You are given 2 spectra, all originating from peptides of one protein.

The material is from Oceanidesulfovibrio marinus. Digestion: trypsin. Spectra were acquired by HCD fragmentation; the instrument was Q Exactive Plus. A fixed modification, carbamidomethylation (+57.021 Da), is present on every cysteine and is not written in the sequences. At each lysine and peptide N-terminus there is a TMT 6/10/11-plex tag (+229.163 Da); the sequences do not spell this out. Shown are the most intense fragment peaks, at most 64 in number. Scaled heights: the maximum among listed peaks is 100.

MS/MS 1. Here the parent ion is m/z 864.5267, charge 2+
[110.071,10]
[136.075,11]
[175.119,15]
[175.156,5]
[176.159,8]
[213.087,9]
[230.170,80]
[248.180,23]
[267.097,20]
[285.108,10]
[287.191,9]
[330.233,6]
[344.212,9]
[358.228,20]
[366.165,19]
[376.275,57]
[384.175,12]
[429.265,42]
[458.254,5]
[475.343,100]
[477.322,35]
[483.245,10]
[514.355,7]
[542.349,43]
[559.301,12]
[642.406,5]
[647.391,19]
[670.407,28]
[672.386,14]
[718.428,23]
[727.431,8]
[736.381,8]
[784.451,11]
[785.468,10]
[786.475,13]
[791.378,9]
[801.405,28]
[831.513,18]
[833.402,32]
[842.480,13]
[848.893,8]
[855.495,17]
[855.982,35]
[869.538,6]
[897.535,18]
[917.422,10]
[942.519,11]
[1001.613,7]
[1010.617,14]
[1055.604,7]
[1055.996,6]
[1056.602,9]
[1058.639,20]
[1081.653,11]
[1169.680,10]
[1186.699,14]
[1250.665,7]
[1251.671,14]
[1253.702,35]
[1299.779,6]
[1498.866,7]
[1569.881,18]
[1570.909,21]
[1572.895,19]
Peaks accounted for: 376.275 -> y1 +K | 475.343 -> y2 +V | 647.391 -> y4 +GD | 718.428 -> y5 +A | 831.513 -> y6 +L | 1001.613 -> y8 +GI | 1058.639 -> y9 +G | 1186.699 -> y10 +Q | 1299.779 -> y11 +I | 287.191 -> b1 +G | 358.228 -> b2 +A | 429.265 -> b3 +A | 542.349 -> b4 +I | 670.407 -> b5 +Q | 727.431 -> b6 +G | 784.451 -> b7 +G | 897.535 -> b8 +I | 1010.617 -> b9 +L | 1081.653 -> b10 +A | 1253.702 -> b12 +GD | 1169.680 -> y10-NH3 | 330.233 -> a2 | 514.355 -> a4 | 869.538 -> a8 | 230.170 -> cleaved tag
Ranked matches:
1. GAAIQGGILAGDVK - secure

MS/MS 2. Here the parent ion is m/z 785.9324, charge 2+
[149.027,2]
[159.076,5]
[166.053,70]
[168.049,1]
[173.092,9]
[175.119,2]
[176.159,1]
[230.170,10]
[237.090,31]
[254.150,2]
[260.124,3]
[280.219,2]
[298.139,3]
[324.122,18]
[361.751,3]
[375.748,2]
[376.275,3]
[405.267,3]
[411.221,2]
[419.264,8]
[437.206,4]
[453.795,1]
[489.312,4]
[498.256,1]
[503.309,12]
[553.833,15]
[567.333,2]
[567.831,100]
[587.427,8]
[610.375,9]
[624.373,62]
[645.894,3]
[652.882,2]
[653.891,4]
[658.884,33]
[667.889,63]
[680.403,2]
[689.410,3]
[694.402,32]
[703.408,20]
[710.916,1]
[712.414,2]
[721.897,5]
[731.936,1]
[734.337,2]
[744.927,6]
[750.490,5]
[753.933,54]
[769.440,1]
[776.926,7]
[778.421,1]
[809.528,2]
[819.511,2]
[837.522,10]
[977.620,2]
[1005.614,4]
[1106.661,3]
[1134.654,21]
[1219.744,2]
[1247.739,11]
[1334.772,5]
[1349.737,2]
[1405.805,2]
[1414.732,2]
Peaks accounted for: 166.053 -> y1 +M[Oxidation] | 237.090 -> y2 +A | 324.122 -> y3 +S | 437.206 -> y4 +I | 734.337 -> y7 +PAE | 587.427 -> b1 +K | 750.490 -> b2 +Y | 837.522 -> b3 +S | 1005.614 -> b5 +PA | 503.309 -> b5^2+ | 1134.654 -> b6 +E | 567.831 -> b6^2+ | 1247.739 -> b7 +I | 624.373 -> b7^2+ | 1334.772 -> b8 +S | 667.889 -> b8^2+ | 1405.805 -> b9 +A | 703.408 -> b9^2+ | 173.092 -> y2-CH4SO | 260.124 -> y3-CH4SO | 819.511 -> b3-H2O | 658.884 -> b8-H2O^2+ | 694.402 -> b9-H2O^2+ | 809.528 -> a3 | 977.620 -> a5 | 1106.661 -> a6 | 1219.744 -> a7 | 753.933 -> p-CH4SO^2+ | 776.926 -> p-H2O^2+ | 159.076 -> internal SA | 298.139 -> internal PAE | 411.221 -> internal PAEI | 498.256 -> internal PAEIS | 230.170 -> cleaved tag
Ranked matches:
1. KYSPAEISAM[Oxidation] - secure

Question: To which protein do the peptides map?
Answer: Chaperone protein DnaK (dnaK, A0A6P1ZEN0).

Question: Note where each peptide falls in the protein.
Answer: KYSPAEISAM (108-117), GAAIQGGILAGDVK (368-381).

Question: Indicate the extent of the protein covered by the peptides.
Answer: 24 of the 638 residues, or 4%.